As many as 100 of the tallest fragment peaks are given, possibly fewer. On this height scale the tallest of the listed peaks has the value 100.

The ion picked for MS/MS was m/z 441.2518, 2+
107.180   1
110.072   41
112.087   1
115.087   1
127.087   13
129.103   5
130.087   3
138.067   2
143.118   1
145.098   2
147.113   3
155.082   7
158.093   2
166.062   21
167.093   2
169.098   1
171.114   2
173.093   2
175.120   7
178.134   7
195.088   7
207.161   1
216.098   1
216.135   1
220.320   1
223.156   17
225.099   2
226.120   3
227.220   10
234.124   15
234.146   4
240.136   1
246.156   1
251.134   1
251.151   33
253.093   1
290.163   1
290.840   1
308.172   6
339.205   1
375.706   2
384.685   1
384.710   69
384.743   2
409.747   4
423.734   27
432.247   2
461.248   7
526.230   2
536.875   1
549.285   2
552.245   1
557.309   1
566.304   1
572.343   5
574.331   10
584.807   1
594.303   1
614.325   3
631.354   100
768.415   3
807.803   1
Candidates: {"LHGLSQAR": "near certain, 99%"}
Modified residues: none
Mass error: +1.3 ppm
Bonds covered: 6 of 7
Source protein: Cytokine receptor-like factor 3 (crlf3, Q568M3)
Taxon: Danio rerio
Stretches of unproven order: S5-Q6
What each peak is: imm(H) at 110.072, imm(R-NH3) at 112.087, internal-GL-CO at 143.118, y1-NH3 at 158.093, internal-HG-CO at 167.093, internal-GL at 171.114, y1 at 175.120, internal-HG at 195.088, internal-SQ at 216.098, a2 at 223.156, y2 at 246.156, b2 at 251.151, b3-H2O at 290.163, b3 at 308.172, y7-H2O 2+ at 375.706, y7 2+ at 384.710, precursor-H2O 2+ at 432.247, y4 at 461.248, y5-NH3 at 557.309, y5 at 574.331, y6-NH3 at 614.325, y6 at 631.354, y7 at 768.415

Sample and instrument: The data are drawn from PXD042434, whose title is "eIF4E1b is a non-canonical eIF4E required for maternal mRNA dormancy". Sampled organism(s): Danio rerio. Protease used: trypsin. Ion dissociation was performed by HCD.